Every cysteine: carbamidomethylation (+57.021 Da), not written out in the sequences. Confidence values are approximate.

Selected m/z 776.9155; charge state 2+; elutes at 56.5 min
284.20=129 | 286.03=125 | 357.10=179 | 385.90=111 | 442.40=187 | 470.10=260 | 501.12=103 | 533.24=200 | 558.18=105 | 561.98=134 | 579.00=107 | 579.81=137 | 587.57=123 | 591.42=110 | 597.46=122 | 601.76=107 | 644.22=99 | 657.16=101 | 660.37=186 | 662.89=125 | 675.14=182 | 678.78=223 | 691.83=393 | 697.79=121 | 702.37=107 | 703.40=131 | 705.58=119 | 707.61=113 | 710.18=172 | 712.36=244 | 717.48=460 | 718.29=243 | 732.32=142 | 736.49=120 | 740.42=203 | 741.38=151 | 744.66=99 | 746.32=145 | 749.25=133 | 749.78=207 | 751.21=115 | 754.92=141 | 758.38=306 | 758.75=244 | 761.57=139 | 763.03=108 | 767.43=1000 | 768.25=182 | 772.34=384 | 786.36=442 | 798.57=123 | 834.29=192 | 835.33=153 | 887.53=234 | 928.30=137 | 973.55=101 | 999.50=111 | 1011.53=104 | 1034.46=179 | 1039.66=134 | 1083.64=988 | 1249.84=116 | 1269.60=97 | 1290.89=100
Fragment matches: y4 (501.12), y7 +PST (786.36), y8 +T (887.53), y10 +PV (1083.64), y12 +GE (1269.60), y13++ +I (691.83), b3 +VAI (284.20), b5 +GE (470.10), b8 +PVT (767.43), b11-H2O (1034.46), a5 (442.40)
Shortlist:
- VAIGEPVTPSTQTPR (fairly confident, 90%)
Elemental formula: C67H113N19O23 | Calculated mass: 1551.8257 Da | Error: -5.9 ppm | Explained intensity: 33% | Backbone bonds with an ion: 6 of 14 | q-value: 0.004 | Protein match: UBA domain-containing protein (AB1Y20_020247, A0AB34JWK0) | Species: Prymnesium parvum | Residues the ladder does not order: V1-A2, G4-E5, P6-V7, P9-T11, Q12-R15

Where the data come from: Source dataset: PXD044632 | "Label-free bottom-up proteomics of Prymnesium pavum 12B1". Sample source (organism): Prymnesium parvum. The sample: strain: 12B1; material: lyophilized cell pellet; extract: tryptic peptides (urea/SDS lysate). Digestion enzyme: trypsin. The instrument was Orbitrap Fusion, and the fragmentation method was CID. Fragment m/z values are accurate only to about 0.5.